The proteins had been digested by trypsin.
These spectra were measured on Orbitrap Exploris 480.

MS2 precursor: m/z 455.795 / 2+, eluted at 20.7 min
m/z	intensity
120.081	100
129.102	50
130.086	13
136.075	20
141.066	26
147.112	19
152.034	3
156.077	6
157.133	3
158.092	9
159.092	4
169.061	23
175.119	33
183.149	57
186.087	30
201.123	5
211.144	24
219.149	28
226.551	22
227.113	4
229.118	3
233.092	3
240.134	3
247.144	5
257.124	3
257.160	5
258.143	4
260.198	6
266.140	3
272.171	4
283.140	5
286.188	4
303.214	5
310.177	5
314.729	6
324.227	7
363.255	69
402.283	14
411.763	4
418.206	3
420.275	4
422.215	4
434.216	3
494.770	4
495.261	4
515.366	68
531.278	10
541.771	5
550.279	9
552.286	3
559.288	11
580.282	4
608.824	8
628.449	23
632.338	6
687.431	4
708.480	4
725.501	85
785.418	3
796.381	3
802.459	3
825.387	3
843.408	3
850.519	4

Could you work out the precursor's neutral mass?
Taking the proton mass 1.00728 off the m/z and then multiplying by 2 gives 909.575 Da.

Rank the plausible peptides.
ANPILVKR 99%

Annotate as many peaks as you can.
158.09: a2
169.06: b2-NH3
175.12: y1
183.15: internal PI-CO
186.09: b2
211.14: internal PI
283.14: b3
286.19: y2-NH3
303.21: y2
314.73: y5^2+
324.23: internal PIL
363.26: y6^2+
402.28: y3
411.76: y7-NH3^2+
420.28: y7^2+
515.37: y4
628.45: y5
708.48: y6-NH3
725.50: y6

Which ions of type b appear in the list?
b2 and b3.

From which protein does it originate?
Chaperonin GroEL (groL, A0ABX5QTC8), residues 110 to 117.

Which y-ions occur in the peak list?
y1, y2, y3, y4, y5, y6 and y7.

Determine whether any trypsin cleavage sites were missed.
1, located after K7.